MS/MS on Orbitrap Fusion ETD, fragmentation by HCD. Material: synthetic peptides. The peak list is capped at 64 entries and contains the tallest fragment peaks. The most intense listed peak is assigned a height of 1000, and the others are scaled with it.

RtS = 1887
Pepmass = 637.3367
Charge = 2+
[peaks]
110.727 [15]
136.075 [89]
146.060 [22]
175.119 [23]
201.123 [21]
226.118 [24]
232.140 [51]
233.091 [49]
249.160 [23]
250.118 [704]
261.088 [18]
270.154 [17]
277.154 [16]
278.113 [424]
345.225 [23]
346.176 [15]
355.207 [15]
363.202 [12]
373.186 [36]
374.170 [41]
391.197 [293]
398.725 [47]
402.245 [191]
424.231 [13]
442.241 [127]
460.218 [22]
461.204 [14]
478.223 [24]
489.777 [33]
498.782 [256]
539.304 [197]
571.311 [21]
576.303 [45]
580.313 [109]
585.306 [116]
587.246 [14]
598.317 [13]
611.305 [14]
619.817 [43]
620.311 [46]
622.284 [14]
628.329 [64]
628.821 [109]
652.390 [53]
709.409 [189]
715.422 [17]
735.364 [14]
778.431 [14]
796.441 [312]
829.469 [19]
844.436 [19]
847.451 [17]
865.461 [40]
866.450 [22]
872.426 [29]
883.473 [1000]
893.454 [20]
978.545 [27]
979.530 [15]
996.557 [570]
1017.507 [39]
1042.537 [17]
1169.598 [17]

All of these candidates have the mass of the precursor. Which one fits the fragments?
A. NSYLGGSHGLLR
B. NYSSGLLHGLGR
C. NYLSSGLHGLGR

Answer: C

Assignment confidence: 0.99
Ions assigned: 136.075 = Imm-Y, 175.119 = y1, 201.123 = LS internal, 232.140 = y2, 249.160 = YL-CO internal, 250.118 = a2, 261.088 = b2-NH3, 277.154 = YL internal, 278.113 = b2, 345.225 = y3, 355.207 = y7++, 363.202 = a3, 373.186 = b3-H2O, 374.170 = b3-NH3, 391.197 = b3, 398.725 = y8++, 402.245 = y4, 442.241 = y9++, 460.218 = b4-H2O, 461.204 = b4-NH3, 489.777 = y10-H2O++, 498.782 = y10++, 539.304 = y5, 571.311 = y11-H2O++, 580.313 = y11++, 622.284 = b6, 628.329 = precursor-H2O++, 628.821 = precursor-NH3++, 652.390 = y6, 709.409 = y7, 735.364 = b7, 778.431 = y8-H2O, 796.441 = y8, 844.436 = a8, 865.461 = y9-H2O, 866.450 = y9-NH3, 872.426 = b8, 883.473 = y9, 978.545 = y10-H2O, 979.530 = y10-NH3, 996.557 = y10, 1042.537 = b10